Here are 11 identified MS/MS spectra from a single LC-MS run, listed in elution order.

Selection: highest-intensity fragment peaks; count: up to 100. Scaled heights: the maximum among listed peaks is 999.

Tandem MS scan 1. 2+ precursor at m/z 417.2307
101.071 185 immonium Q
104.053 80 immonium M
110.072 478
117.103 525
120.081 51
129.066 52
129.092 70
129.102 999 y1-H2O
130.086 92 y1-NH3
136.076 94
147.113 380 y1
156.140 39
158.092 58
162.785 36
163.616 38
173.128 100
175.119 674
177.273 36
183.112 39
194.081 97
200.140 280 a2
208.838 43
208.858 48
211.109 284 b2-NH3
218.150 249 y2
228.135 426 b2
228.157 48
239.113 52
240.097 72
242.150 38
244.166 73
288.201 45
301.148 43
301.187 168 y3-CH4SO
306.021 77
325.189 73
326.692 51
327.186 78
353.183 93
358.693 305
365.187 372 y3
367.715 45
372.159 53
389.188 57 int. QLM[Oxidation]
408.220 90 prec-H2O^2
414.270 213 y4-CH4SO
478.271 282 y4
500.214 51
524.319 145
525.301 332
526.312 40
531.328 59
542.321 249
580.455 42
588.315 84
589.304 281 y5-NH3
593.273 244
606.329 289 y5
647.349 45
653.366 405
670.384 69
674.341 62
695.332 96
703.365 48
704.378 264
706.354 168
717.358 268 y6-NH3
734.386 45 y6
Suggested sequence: VQQLM[Oxidation]AK (prob. 99%)

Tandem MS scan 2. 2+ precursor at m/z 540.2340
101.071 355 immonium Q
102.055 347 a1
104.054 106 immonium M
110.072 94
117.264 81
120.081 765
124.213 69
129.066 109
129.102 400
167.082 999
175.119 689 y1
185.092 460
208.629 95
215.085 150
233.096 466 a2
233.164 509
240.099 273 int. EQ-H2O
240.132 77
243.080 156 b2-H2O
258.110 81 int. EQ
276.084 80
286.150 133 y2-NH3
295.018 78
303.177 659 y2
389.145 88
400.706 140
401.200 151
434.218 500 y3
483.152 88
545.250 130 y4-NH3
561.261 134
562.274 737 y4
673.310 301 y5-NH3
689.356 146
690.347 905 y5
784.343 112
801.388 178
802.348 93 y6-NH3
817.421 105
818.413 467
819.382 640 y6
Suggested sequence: EMEQQMQR (prob. 99%)

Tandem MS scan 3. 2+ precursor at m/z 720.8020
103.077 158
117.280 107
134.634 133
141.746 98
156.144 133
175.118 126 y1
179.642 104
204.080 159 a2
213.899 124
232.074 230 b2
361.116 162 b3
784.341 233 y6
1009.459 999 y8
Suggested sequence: AC[Carbamidomethyl]EAPQAC[Carbamidomethyl]QSYR (prob. 90%)

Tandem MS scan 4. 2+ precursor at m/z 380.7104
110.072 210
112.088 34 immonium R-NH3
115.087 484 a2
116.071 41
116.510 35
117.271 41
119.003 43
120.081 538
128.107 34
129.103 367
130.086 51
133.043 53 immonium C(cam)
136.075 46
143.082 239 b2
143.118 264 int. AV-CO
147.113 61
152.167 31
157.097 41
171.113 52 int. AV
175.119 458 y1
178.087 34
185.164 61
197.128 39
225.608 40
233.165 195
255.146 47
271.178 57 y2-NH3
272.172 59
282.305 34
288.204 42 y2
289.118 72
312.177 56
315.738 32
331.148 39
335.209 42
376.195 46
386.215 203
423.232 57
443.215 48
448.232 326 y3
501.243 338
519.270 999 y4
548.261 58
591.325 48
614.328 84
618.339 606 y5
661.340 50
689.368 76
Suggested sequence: AAVAC[Carbamidomethyl]LR (prob. 99%)

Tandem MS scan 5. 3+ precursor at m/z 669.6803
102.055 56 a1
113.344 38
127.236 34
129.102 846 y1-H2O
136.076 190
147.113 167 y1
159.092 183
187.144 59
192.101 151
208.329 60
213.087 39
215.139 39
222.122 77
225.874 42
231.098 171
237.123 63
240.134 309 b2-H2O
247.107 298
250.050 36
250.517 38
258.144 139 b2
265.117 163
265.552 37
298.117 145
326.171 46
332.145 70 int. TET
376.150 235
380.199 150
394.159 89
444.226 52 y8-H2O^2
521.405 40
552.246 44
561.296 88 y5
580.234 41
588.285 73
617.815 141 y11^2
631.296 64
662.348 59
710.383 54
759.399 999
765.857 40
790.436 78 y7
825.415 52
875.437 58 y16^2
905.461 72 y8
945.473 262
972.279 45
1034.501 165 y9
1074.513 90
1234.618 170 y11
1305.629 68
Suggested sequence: EKTETLASLEDTKQTNAK (prob. 90%)

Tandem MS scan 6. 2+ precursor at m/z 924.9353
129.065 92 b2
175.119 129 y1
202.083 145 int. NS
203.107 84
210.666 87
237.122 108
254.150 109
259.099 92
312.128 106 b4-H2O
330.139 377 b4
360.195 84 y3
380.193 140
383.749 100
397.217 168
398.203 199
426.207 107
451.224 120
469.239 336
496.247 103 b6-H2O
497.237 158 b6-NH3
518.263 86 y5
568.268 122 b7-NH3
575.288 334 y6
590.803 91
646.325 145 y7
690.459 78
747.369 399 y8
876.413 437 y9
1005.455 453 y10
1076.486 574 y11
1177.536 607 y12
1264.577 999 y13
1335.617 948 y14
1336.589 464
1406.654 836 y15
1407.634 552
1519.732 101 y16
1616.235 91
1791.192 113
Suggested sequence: AGNSLAASTAEETAGSAQGR (prob. 99%)

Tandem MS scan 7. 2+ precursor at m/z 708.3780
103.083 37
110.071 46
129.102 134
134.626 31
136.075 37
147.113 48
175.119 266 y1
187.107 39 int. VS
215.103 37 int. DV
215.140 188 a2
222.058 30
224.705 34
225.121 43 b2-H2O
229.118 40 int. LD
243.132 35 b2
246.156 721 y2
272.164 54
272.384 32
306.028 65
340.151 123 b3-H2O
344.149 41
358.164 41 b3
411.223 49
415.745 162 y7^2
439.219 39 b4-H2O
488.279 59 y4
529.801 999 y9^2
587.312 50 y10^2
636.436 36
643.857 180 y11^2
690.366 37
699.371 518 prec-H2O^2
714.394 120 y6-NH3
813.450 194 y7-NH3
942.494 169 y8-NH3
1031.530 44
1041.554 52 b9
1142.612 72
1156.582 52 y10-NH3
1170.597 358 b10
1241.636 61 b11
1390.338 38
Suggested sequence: ELDVEVSRLEAR (prob. 99%)

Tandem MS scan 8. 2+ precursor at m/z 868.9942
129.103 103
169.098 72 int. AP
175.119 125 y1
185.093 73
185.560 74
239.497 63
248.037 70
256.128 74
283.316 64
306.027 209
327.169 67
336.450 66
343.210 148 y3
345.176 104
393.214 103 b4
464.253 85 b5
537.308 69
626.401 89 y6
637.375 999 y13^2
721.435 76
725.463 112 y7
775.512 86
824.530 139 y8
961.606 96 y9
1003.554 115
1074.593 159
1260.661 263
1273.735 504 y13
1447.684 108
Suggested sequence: [Gln->pyro-Glu]-QLAPAPGGTHVVALVPAR (prob. 90%)

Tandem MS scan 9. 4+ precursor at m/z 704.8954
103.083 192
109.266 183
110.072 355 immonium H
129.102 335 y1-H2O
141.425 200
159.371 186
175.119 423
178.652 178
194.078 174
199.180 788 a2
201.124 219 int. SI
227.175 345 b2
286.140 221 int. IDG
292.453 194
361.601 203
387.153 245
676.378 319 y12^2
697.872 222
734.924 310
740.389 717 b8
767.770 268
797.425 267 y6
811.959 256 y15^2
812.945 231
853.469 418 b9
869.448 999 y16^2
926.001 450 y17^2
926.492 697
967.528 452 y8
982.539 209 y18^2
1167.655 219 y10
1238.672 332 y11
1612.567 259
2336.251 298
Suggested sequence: ILEAAGGQIIIDGVDIASIGLHDLREK (prob. 90%)

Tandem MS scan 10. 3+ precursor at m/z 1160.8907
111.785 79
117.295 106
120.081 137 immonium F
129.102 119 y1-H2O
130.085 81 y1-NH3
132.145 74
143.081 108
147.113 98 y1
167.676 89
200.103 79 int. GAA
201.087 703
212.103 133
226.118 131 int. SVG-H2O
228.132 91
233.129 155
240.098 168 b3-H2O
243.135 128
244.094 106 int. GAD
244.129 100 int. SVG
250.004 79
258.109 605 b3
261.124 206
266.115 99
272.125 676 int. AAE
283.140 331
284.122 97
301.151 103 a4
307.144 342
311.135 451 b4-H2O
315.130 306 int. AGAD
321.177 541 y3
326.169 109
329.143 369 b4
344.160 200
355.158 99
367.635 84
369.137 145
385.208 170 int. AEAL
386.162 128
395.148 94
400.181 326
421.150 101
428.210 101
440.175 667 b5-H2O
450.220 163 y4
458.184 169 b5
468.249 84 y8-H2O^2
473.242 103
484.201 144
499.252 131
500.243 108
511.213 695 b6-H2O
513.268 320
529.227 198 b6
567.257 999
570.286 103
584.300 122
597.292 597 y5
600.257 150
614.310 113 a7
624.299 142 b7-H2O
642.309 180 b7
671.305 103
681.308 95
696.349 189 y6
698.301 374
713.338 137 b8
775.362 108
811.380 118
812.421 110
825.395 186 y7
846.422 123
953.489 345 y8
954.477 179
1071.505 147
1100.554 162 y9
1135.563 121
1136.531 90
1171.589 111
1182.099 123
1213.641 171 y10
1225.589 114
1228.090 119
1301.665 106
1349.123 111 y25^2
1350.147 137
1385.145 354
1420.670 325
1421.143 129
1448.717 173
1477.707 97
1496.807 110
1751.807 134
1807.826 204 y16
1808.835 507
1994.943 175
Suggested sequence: EGAAEALAAGADIAEFSVGGMDFSLFKEVFESSK (prob. 99%)

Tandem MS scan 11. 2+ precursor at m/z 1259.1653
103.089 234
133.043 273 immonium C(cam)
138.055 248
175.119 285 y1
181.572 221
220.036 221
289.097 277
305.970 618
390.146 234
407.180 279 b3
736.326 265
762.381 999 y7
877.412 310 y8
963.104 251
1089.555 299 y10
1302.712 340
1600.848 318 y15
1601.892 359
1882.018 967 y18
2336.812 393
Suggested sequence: FVC[Carbamidomethyl]QTPAIADIVILVDGSWSIGR (prob. 90%)

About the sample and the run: The biological material was derived from Homo sapiens. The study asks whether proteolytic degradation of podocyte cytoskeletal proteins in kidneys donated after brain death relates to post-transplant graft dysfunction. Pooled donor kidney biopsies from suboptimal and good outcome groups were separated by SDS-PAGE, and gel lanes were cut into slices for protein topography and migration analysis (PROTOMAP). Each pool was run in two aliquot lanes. Cleavage enzyme: trypsin. Spectra were acquired on Q Exactive HF.